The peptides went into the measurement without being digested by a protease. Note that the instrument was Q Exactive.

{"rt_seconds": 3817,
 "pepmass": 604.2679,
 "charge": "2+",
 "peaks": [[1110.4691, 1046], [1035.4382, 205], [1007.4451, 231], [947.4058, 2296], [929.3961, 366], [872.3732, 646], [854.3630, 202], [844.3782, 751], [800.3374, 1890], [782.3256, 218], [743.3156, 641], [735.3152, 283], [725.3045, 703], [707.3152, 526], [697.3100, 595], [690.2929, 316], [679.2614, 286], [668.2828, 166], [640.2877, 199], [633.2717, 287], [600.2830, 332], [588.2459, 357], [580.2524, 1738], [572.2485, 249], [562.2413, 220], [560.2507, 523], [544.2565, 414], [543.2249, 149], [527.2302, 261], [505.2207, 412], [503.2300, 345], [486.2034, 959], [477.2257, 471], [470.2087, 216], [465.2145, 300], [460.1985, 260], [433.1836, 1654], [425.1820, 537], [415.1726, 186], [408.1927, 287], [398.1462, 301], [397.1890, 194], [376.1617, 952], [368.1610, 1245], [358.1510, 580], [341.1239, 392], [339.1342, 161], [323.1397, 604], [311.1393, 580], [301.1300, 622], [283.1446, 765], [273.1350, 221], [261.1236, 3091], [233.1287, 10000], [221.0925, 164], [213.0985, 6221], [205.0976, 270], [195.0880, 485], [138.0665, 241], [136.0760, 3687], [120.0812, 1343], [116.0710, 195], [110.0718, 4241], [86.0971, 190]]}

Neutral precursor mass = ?
The m/z less the proton mass (1.00728), all multiplied by 2, is 1206.521 Da.

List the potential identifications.
* PYFGYFGYHG, probability 90%

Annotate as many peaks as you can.
y2 at 213.0985 | y3 at 376.1617 | y4 at 433.1836 | y5 at 580.2524 | y6 at 743.3156 | y7 at 800.3374 | y8 at 947.4058 | y9 at 1110.4691 | b2 at 261.1236 | b3 at 408.1927 | b4 at 465.2145 | y2-H2O at 195.0880 | y3-H2O at 358.1510 | y4-H2O at 415.1726 | a2 at 233.1287 | internal-FG at 205.0976 | internal-GY at 221.0925 | internal-YH-CO at 273.1350 | internal-YF-CO at 283.1446 | internal-YH at 301.1300 | internal-YF at 311.1393 | internal-YFG at 368.1610 | internal-GYFG at 425.1820 | internal-FGYH at 505.2207 | immonium H at 110.0718 | immonium F at 120.0812 | immonium Y at 136.0760